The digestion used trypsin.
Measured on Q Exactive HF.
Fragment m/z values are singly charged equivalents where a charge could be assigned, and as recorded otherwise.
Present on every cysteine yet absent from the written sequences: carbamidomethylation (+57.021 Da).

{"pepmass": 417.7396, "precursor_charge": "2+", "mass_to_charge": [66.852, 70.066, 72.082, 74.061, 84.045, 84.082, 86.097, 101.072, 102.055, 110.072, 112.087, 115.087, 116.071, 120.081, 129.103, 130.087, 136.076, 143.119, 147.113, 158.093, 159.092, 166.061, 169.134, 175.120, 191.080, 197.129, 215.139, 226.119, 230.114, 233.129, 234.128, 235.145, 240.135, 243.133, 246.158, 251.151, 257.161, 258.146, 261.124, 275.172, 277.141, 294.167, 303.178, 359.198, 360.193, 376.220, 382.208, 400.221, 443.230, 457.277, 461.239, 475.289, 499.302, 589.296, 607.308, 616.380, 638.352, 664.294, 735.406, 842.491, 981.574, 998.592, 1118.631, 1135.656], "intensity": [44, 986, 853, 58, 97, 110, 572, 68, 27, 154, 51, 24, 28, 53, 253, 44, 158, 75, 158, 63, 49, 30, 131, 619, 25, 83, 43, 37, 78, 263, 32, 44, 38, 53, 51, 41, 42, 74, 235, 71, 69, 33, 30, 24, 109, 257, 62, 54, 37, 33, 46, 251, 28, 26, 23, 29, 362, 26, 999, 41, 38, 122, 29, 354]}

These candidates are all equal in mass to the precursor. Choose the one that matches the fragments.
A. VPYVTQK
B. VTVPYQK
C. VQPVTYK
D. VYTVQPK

(A)
Matched b and y ions: 8 for A, 3 for B, 2 for C and 2 for D.

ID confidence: very strong
Fragment assignments:
| m/z | ion |
|---|---|
| 70.066 | imm P |
| 72.082 | imm V |
| 74.061 | imm T |
| 84.045 | imm Q-NH3 |
| 84.082 | imm K-NH3 |
| 101.072 | imm Q |
| 129.103 | y1-H2O |
| 130.087 | y1-NH3 |
| 136.076 | imm Y |
| 147.113 | y1 |
| 169.134 | a2 |
| 197.129 | b2 |
| 230.114 | TQ internal |
| 233.129 | PY-CO internal |
| 257.161 | y2-H2O |
| 258.146 | y2-NH3 |
| 261.124 | PY internal |
| 275.172 | y2 |
| 360.193 | b3 |
| 376.220 | y3 |
| 457.277 | y4-H2O |
| 461.239 | PYVT internal |
| 475.289 | y4 |
| 589.296 | PYVTQ internal |
| 638.352 | y5 |
| 735.406 | y6 |